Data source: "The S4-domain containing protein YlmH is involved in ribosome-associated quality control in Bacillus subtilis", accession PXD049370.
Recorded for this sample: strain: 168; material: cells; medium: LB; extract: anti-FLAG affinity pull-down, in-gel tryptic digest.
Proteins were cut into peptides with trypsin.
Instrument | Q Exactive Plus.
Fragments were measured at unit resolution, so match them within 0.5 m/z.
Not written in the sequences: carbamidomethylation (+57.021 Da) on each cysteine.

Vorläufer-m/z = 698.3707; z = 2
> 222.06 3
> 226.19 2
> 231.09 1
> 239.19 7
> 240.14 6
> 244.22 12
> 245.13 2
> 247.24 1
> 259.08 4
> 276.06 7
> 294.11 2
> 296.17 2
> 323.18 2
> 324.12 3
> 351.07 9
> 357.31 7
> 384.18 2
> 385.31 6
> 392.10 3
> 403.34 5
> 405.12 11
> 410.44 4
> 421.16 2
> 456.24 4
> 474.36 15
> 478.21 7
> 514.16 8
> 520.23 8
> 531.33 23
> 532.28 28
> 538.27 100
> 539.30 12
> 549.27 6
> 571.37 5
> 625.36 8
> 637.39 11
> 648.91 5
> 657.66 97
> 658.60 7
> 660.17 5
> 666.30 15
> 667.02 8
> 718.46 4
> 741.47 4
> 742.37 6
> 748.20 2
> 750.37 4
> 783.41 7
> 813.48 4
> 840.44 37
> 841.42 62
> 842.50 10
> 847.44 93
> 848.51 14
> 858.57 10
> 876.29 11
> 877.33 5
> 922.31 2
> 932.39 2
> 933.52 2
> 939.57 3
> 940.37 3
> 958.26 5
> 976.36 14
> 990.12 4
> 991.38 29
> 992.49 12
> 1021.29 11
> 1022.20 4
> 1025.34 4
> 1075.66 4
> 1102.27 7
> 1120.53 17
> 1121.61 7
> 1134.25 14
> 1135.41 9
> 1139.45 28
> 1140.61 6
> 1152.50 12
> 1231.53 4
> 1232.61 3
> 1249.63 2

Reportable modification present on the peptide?
Yes, it carries oxidation on M9.

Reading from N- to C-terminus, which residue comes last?
It is lysine (K).

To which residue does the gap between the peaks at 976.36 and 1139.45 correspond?
A difference of 163.09 is observed; it matches tyrosine (Y), residue mass 163.06.

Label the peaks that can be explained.
294.11 y2, 538.27 y4, 637.39 y5, 750.37 y6, 847.44 y7, 976.36 y8, 1139.45 y9, 549.27 b4, 858.57 b7, 276.06 y2-H2O, 520.23 y4-H2O, 239.19 b2-H2O, 403.34 b3-NH3, 531.33 b4-H2O, 532.28 b4-NH3, 741.47 b6-H2O, 742.37 b6-NH3, 840.44 b7-H2O, 841.42 b7-NH3, 1231.53 b10-H2O, 392.10 a3, 625.36 b10++ or y10-H2O++, 539.30 y4 isotope, 842.50 b7-NH3 isotope, 848.51 y7 isotope, 1140.61 y9 isotope

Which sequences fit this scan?
QKYEPLVPM(ox)FK
Match confidence: 99%
Close rivals: none close

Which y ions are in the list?
y2, y4, y5, y6, y7, y8 and y9.

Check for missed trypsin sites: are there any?
1 missed: after K2.

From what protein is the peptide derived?
Ribonuclease R (rnr, O32231), residues 387 to 397.